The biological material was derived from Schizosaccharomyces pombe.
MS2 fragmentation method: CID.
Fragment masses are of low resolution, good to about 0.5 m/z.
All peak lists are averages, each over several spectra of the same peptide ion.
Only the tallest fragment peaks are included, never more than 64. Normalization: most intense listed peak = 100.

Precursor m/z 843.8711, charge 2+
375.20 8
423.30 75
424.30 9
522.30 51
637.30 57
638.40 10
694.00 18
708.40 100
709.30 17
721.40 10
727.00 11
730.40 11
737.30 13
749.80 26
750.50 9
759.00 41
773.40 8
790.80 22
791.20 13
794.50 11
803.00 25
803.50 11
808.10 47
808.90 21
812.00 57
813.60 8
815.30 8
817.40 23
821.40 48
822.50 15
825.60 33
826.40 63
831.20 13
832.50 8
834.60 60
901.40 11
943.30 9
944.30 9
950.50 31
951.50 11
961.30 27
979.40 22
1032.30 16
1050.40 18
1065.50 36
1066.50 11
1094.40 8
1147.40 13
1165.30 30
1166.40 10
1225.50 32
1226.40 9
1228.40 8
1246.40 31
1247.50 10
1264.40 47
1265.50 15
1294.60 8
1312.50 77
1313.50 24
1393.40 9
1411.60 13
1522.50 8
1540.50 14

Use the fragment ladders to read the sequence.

The uncharged mass of the precursor at m/z 843.8711 (2+) is 1685.728 Da.

y ladder from the C-terminus, baseline water + proton = 19.018:
y(n) 423.30: +404.28 = residues not identified by this step
y(n) 522.30: +99.00 = V
y(n) 637.30: +115.00 = D
y(n) 708.40: +71.10 = A
y(n) 821.40: +113.00 = L/I
y(n) 950.50: +129.10 = E
y(n) 1065.50: +115.00 = D
y(n) 1225.50: +160.00 = a gap that could be C + G
y(n) 1312.50: +87.00 = S
Delta mass, final y ion to intact peptide (MH+): 374.23 = residues not identified by this step

b ladder from the N-terminus, baseline proton = 1.007:
b(n) 375.20: +374.19 = residues not identified by this step
b(n) 737.30: +362.10 = residues not identified by this step
b(n) 979.40: +242.10 = a gap that could be E + L/I, or K/Q + N
b(n) 1050.40: +71.00 = A
b(n) 1165.30: +114.90 = D
b(n) 1264.40: +99.10 = V
b(n) 1411.60: +147.20 = F
b(n) 1540.50: +128.90 = E
End of the b ladder to MH+ - H2O: 128.22 = K/Q

The steps fix <374.19>S<160.00>DELADVFE(K/Q), where a mass stands for residues that they leave open. Leu and Ile weigh the same, so both are written L.

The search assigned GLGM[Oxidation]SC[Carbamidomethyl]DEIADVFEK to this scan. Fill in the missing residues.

374.19: GLGM[Oxidation], 374.162 by calculation
160.00: C[Carbamidomethyl], 160.031 by calculation
The peptide's calculated mass is 1685.728 Da.

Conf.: secure, 99%
Labelled peaks: [(423.30, "y3+"), (522.30, "y4+"), (637.30, "y5+"), (708.40, "y6+"), (821.40, "y7+"), (950.50, "y8+"), (1065.50, "y9+"), (1225.50, "y10+"), (1312.50, "y11+"), (730.40, "y12++"), (759.00, "y13++"), (815.30, "y14++"), (375.20, "b4+"), (737.30, "b7+"), (979.40, "b9+"), (1050.40, "b10+"), (1165.30, "b11+"), (1264.40, "b12+"), (1411.60, "b13+"), (1540.50, "b14+"), (721.40, "y12-H2O++"), (961.30, "b9-H2O+"), (1032.30, "b10-H2O+"), (1147.40, "b11-H2O+"), (1246.40, "b12-H2O+"), (1522.50, "b14-H2O+"), (834.60, "precursor-H2O++"), (424.30, "y3+ iso1"), (638.40, "y5+ iso1"), (709.30, "y6+ iso1"), (822.50, "y7+ iso1"), (951.50, "y8+ iso1"), (1066.50, "y9+ iso1"), (1166.40, "b11+ iso1"), (1226.40, "y10+ iso1"), (1247.50, "b12-H2O+ iso1"), (1265.50, "b12+ iso1"), (1313.50, "y11+ iso1")]